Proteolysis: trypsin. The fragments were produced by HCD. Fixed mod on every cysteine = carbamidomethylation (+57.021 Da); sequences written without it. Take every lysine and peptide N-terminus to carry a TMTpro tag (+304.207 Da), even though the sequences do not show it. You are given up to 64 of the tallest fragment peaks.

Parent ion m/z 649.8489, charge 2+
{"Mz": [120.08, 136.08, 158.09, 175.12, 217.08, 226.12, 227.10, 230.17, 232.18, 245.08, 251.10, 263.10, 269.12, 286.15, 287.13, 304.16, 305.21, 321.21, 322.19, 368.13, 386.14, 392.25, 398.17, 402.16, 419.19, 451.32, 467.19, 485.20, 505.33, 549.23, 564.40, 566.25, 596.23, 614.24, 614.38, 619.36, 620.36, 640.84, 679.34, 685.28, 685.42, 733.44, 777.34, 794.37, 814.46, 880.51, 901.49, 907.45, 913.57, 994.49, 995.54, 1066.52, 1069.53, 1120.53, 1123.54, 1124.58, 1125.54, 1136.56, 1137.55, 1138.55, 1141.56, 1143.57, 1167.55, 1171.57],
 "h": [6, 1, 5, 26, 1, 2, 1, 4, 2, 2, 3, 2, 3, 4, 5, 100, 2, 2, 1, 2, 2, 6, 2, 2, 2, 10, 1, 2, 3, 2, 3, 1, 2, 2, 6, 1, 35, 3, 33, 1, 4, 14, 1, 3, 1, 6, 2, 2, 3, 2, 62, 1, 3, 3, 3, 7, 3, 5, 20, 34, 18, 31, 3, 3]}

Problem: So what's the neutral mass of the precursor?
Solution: 1297.683 Da, i.e. (m/z − 1.00728) × 2.

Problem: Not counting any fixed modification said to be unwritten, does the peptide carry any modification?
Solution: None.

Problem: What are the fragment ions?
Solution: 120.08 [imm F], 158.09 [y1-NH3], 175.12 [y1], 217.08 [DE-CO internal], 245.08 [DE internal], 263.10 [FD internal], 286.15 [y2-H2O], 287.13 [y2-NH3], 304.16 [y2], 305.21 [cleaved tag], 392.25 [b1], 402.16 [y3-NH3], 419.19 [y3], 505.33 [b2], 549.23 [y4-NH3], 566.25 [y4], 620.36 [b3], 640.84 [p-H2O 2+], 679.34 [y5], 733.44 [b4], 777.34 [y6-NH3], 794.37 [y6], 880.51 [b5], 907.45 [y7], 995.54 [b6], 1124.58 [b7]

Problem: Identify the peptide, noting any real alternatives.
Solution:
1. SLDIFDER | 99%

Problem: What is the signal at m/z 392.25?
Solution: m/z 392.25 corresponds to b1, i.e. the first residue (S), charge 1+.

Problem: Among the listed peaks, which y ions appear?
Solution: y1, y2, y3, y4, y5, y6 and y7.

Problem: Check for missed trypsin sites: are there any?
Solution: Missed cleavages: none.